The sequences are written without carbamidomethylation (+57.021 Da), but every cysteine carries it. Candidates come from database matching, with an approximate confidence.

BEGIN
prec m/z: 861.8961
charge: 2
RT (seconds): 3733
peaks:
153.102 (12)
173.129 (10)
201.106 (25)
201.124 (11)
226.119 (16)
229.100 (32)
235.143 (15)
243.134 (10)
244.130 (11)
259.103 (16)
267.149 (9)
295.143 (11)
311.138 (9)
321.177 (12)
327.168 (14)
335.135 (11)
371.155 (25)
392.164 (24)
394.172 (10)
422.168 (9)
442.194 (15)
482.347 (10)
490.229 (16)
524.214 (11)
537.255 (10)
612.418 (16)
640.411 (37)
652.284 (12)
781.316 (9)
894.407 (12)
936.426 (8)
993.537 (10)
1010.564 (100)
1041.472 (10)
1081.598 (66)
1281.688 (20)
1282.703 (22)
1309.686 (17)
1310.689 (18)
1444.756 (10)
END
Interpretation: LSGNYFFLEDTDKSS
P(correct): 90%
Not ruled out: n/a
Modified residues: none
Chemical formula: C77H111N17O28
Mass error: -0.5 ppm
Matched intensity: 12%
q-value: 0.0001
Protein match: Translation initiation factor RLI1 (MMYC01_206112, A0A175VZZ2)
Taxon: Madurella mycetomatis
Order not shown by the fragments: L1-S2, G3-F6, T11-D12, K13-S15
Ion assignments:
173.129	a2
201.124	b2
321.177	y3
537.255	y5
652.284	y6
781.316	y7
894.407	y8
1041.472	y9

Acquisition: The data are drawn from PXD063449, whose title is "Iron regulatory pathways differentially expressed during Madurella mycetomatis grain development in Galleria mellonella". Material from Madurella mycetomatis was analysed. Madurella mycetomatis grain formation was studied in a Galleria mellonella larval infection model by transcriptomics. Recorded for this sample: strain: MM55; material: mycelia; treatment: iron limitation; time: 7 days; medium: iron-deplete yeast nitrogen base with glucose and glutamine, pH 6.5; extract: SDS lysate, FASP tryptic digest. Protein cleavage by trypsin. These are HCD spectra acquired on Q Exactive.